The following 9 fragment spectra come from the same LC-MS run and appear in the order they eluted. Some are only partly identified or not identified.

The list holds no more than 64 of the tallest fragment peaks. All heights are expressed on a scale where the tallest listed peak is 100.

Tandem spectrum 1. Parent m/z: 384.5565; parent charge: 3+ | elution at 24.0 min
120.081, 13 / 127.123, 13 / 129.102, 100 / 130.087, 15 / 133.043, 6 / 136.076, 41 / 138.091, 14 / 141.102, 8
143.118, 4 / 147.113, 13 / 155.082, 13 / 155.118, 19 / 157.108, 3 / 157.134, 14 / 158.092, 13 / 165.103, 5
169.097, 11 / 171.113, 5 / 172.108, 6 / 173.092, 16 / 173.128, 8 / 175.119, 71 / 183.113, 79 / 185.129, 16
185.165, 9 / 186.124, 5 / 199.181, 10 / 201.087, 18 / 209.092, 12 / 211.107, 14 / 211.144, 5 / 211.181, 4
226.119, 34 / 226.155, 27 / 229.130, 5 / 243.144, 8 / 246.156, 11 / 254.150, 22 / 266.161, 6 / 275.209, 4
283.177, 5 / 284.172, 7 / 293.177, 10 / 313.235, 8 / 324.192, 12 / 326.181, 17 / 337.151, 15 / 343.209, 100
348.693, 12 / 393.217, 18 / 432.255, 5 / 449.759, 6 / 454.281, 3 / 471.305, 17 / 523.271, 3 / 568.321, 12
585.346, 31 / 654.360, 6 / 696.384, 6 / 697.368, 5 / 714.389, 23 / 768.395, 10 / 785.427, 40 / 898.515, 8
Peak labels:
mz,ion
175.12,y1 +R
246.16,y2 +A
343.21,y3 +P
172.11,y3^2+
471.31,y4 +K
585.35,y5 +N
293.18,y5^2+
714.39,y6 +E
785.43,y7 +A
393.22,y7^2+
898.52,y8 +I
449.76,y8^2+
155.08,b2 +AT[Dehydrated]
254.15,b3 +V
157.11,y1-H2O
158.09,y1-NH3
229.13,y2-NH3
326.18,y3-NH3
454.28,y4-NH3
568.32,y5-NH3
696.38,y6-H2O
697.37,y6-NH3
348.69,y6-H2O^2+
768.40,y7-NH3
226.16,a3
141.10,PA-CO internal
155.12,T[Dehydrated]V-CO internal
157.13,IA-CO internal
165.10,T[Dehydrated]V-H2O internal
169.10,PA internal
173.09,AE-CO internal
183.11,T[Dehydrated]V internal
185.13,IA internal
201.09,AE internal
243.14,NK internal
ID: AT[Dehydrated]VIAENKPAR, medium, 70%

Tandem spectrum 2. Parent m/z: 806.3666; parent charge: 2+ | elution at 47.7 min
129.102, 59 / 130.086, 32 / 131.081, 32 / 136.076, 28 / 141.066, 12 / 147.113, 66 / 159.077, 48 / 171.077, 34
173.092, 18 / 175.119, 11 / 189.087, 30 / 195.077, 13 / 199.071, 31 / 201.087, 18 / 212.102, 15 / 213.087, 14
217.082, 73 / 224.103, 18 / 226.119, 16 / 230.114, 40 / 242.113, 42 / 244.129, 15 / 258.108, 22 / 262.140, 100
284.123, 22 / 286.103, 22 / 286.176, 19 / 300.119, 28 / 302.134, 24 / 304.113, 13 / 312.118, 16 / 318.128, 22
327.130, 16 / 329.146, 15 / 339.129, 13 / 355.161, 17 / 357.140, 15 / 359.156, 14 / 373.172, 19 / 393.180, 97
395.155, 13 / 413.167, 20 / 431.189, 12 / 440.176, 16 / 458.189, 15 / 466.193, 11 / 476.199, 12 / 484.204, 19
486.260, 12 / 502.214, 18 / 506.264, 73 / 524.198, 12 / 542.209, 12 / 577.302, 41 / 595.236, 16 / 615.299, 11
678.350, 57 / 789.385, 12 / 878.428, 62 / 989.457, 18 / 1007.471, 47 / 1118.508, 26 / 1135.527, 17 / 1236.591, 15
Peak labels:
mz,ion
147.11,y1 +K
262.14,y2 +D
393.18,y3 +M
506.26,y4 +L
577.30,y5 +A
678.35,y6 +T
878.43,y8 +AE
1007.47,y9 +E
1135.53,y10 +Q
159.08,b2 +AS
476.20,b5 +TDT
129.10,y1-H2O
130.09,y1-NH3
244.13,y2-H2O
789.39,y7-H2O
989.46,y9-H2O
1118.51,y10-NH3
141.07,b2-H2O
242.11,b3-H2O
357.14,b4-H2O
458.19,b5-H2O
131.08,a2
171.08,ST-H2O internal
173.09,TA internal
189.09,ST internal
199.07,TD-H2O internal
201.09,EA internal
212.10,TQ-H2O internal
217.08,TD internal
230.11,TQ internal
258.11,QE internal
284.12,AET-H2O internal
286.10,STD-H2O internal
286.18,TAL internal
300.12,TDT-H2O internal
302.13,AET internal
304.11,STD internal
318.13,TDT internal
329.15,QEA internal
359.16,TQE internal
373.17,AETA internal
ID: ASTDTQEAETALMDK picked at isotope +1, high, 99%

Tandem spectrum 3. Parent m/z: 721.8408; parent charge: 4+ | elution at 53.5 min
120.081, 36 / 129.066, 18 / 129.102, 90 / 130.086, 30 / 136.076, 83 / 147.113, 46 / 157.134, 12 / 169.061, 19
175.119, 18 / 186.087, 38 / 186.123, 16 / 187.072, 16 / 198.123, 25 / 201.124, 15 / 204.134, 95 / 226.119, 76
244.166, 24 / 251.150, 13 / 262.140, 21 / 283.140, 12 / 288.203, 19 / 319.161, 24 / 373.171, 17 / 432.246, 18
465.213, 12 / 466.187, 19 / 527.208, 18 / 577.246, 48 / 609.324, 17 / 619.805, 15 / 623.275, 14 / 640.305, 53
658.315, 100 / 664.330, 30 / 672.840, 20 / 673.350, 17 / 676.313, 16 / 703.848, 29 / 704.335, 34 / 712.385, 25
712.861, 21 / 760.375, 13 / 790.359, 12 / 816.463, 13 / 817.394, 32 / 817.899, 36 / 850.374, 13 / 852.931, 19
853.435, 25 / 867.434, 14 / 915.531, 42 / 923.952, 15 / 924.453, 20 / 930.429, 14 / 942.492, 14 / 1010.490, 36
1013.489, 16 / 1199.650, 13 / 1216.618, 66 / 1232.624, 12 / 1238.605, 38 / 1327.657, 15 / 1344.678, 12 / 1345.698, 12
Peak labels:
mz,ion
147.11,y1 +K
262.14,y2 +D
577.25,y5 +GEE
676.31,y6 +V
850.37,y8 +SS
251.15,b2 +LH
760.38,b12^2+
817.39,b13^2+ +N
923.95,b15^2+ +VN
129.10,y1-H2O
130.09,y1-NH3
373.17,y3-H2O
120.08,immonium F
136.08,immonium Y
817.90,b13^2+ 13C
924.45,b15^2+ 13C
ID: LHRPAFFDTYRDNVNADSSVGEEDK picked at isotope +2, fairly high, 90%

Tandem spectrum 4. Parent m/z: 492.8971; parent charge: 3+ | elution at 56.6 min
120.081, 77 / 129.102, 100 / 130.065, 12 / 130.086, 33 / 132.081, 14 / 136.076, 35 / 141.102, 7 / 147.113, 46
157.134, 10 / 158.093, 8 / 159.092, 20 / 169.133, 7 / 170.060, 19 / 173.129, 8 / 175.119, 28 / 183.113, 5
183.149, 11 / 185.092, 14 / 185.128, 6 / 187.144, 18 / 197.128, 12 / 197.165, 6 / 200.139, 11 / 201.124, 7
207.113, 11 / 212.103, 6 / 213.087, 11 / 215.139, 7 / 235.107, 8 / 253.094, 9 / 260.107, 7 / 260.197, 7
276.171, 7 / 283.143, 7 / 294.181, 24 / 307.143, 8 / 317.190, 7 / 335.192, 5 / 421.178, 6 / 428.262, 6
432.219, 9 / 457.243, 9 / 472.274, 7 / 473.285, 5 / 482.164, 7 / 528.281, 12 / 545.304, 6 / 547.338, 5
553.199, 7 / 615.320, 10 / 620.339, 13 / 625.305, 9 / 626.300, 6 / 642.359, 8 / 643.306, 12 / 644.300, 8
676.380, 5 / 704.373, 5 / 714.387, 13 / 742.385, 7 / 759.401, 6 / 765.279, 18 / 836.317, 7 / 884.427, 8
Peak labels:
mz,ion
147.11,y1 +K
294.18,y2 +F
457.24,y3 +Y
528.28,y4 +A
213.09,b2 +[Delta:H(2)C(2)]-DA
765.28,b8
836.32,b9 +A
129.10,y1-H2O
130.09,y1-NH3
276.17,y2-H2O
185.09,a2
120.08,immonium F
136.08,immonium Y
ID: [Delta:H(2)C(2)]-DAAHDGGDAIAYFK, fairly high, 85%

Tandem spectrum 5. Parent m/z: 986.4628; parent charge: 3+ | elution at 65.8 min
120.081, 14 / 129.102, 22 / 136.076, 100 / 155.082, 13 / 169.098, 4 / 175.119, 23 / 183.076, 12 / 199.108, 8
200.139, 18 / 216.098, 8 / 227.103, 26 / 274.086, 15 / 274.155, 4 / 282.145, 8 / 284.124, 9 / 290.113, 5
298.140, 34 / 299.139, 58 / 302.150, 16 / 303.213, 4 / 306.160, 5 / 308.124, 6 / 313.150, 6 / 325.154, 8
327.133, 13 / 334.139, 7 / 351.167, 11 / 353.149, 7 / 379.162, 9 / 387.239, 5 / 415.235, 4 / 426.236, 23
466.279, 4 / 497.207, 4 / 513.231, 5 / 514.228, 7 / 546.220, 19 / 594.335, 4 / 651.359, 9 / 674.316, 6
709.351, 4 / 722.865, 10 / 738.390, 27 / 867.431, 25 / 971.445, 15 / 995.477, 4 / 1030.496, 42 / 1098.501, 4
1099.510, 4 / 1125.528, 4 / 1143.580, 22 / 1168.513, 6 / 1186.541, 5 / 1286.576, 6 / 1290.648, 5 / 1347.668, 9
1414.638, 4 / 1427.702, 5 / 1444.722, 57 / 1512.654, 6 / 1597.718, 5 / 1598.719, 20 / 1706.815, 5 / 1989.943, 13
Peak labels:
mz,ion
175.12,y1 +R
303.21,y2 +K
466.28,y3 +Y
594.34,y4 +Q
651.36,y5 +G
738.39,y6 +S
867.43,y7 +E
1030.50,y8 +Y
1143.58,y9 +L
1290.65,y10 +F
1347.67,y11 +G
1444.72,y12 +P
722.87,y12^2+
1706.82,y14 +FD
1989.94,y17 +PAD
995.48,y17^2+
327.13,b2 +YY
1512.65,b14
1427.70,y12-NH3
299.14,a2
155.08,PG internal
169.10,AP internal
199.11,PE-CO internal
200.14,AK internal
216.10,SGA internal
227.10,PE internal
284.12,PAD internal
290.11,YSG-H2O internal
298.14,APE internal
302.15,PGF internal
308.12,YSG internal
313.15,SGAP internal
334.14,ADF internal
379.16,YSGA internal
415.24,PGFL internal
426.24,PEAK internal
546.22,PADFD internal
120.08,immonium F
136.08,immonium Y
ID: YYSGAPEAKPADFDPGFLYESGQYKR picked at isotope +1, high, 99%

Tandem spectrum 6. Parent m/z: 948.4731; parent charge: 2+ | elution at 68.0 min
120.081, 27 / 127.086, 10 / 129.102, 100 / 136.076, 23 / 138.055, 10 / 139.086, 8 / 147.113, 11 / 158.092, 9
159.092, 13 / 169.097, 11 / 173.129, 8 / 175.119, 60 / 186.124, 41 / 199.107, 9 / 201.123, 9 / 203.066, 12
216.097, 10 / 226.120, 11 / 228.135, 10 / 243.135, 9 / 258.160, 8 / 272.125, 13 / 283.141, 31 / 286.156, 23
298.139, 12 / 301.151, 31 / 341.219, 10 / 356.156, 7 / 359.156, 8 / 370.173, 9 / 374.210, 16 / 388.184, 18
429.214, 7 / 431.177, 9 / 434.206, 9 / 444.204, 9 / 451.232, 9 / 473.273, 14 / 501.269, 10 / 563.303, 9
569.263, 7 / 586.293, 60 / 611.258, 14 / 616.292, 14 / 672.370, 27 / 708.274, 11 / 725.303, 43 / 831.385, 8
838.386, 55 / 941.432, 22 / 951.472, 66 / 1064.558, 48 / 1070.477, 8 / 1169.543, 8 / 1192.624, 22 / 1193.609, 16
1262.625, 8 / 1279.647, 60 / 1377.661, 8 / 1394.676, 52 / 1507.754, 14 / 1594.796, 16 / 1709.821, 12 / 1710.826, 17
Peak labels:
mz,ion
175.12,y1 +R
451.23,y3 +FE
611.26,y4 +C[Carbamidomethyl]
725.30,y5 +N
838.39,y6 +I
951.47,y7 +I
1064.56,y8 +I
1192.62,y9 +Q
1279.65,y10 +S
1394.68,y11 +D
1507.75,y12 +L
1594.80,y13 +S
1709.82,y14 +D
186.12,b2 +GK
301.15,b3 +D
388.18,b4 +S
501.27,b5 +L
616.29,b6 +D
831.39,b8 +SQ
158.09,y1-NH3
434.21,y3-NH3
708.27,y5-NH3
1262.63,y10-NH3
169.10,b2-NH3
283.14,b3-H2O
370.17,b4-H2O
473.27,a5
173.13,SL-CO internal
201.12,SL internal
203.07,DS internal
216.10,SQ internal
228.14,IN internal
341.22,IIN internal
431.18,DSLD internal
120.08,immonium F
1710.83,y14 13C
ID: GKDSLDSQIIINC[Carbamidomethyl]FER picked at isotope +1, high, 99%

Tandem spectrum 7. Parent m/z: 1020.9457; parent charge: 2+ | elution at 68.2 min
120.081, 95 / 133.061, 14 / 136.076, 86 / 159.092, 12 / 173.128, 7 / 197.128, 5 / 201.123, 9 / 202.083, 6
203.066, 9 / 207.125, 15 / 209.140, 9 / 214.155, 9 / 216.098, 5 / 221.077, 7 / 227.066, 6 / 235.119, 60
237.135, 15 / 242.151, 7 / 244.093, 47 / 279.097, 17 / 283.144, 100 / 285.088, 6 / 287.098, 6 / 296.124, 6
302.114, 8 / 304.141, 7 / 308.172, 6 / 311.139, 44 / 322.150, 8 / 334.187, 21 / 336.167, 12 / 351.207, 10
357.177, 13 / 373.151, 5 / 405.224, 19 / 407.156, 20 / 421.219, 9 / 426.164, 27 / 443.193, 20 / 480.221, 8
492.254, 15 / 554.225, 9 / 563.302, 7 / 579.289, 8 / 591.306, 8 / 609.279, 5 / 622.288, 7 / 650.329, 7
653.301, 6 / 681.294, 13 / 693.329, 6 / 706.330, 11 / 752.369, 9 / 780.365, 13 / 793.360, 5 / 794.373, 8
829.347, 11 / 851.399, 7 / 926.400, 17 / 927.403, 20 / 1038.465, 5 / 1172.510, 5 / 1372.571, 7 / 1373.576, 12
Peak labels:
mz,ion
851.40,y8-NH3
203.07,a2
120.08,immonium F
136.08,immonium Y
ID: N[Deamidated]DINYFTSESVSEGHPDK picked at isotope +1, very low, 30% / NDIN[Deamidated]YFTSESVSEGHPDK picked at isotope +1, very low, 25%

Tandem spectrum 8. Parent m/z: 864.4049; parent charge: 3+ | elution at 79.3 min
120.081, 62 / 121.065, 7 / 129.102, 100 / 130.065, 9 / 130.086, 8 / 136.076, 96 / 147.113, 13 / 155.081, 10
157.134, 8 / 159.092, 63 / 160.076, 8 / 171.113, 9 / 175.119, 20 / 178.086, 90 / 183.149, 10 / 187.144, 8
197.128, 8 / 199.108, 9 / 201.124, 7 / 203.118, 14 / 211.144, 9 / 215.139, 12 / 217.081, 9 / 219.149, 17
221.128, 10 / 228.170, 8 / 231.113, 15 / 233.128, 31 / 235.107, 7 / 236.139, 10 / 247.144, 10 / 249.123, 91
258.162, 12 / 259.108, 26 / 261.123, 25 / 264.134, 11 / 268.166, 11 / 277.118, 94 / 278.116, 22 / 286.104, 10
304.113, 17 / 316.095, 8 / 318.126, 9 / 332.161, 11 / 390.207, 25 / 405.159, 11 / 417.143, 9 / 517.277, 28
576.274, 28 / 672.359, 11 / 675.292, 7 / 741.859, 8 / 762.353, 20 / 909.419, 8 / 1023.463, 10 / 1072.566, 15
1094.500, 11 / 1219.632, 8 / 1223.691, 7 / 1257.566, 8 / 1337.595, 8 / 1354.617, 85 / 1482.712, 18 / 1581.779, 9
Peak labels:
mz,ion
175.12,y1 +R
576.27,y5
762.35,y6 +W
909.42,y7 +F
1023.46,y8 +N
1094.50,y9 +A
1257.57,y10 +Y
1354.62,y11 +P
1482.71,y12 +K
741.86,y12^2+
1581.78,y13 +V
277.12,b2 +[Acetyl]-YA
1337.60,y11-NH3
259.11,b2-H2O
675.29,b6-H2O
178.09,a1
249.12,a2
187.14,LT-CO internal
197.13,LT-H2O internal
215.14,LT internal
217.08,TD internal
228.17,VK internal
233.13,PY-CO internal
235.11,YA internal
261.12,PY internal
286.10,TDS-H2O internal
304.11,TDS internal
318.13,MW internal
332.16,PYA internal
405.16,SMW internal
120.08,immonium F
136.08,immonium Y
159.09,immonium W
ID: [Acetyl]-YALTDSMWVKPYANFWGETNR, fairly high, 85%

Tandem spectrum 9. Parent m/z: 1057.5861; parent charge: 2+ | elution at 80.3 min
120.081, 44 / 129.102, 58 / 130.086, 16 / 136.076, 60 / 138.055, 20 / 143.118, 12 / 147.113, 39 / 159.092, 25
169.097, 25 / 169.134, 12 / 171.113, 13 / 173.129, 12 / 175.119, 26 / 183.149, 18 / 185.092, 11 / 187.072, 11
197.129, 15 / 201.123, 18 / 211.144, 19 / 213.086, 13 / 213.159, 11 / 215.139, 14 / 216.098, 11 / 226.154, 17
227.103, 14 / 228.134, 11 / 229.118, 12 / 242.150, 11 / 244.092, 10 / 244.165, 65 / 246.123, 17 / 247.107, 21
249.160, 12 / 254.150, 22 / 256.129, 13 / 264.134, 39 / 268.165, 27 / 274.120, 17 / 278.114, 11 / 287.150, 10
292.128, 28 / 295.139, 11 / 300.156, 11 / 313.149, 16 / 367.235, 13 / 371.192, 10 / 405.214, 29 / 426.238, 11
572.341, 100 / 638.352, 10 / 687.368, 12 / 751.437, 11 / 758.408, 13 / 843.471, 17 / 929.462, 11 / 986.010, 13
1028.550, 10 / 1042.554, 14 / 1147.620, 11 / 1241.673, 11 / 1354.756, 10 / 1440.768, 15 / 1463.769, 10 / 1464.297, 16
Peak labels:
mz,ion
147.11,y1 +K
572.34,y5
687.37,y6 +D
758.41,y7 +A
1241.67,y11
1354.76,y12 +I
292.13,b2 +QY
405.21,b3 +L
129.10,y1-H2O
130.09,y1-NH3
274.12,b2-H2O
264.13,a2
256.13,SPA internal
268.17,PAV internal
295.14,PSQ-H2O internal
300.16,IAD internal
313.15,PSQ internal
371.19,IEQ internal
426.24,PSQL internal
638.35,PAVIEQ internal
136.08,immonium Y
ID: QYLSPAVIEQLIADPSQLK picked at isotope +1, medium, 80%

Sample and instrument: Sampled organism(s): Treponema denticola ATCC 35405. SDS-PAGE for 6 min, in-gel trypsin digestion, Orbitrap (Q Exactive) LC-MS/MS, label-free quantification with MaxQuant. Sample conditions: strain: ATCC 35405. The digest was prepared with trypsin. Data acquired on Q Exactive.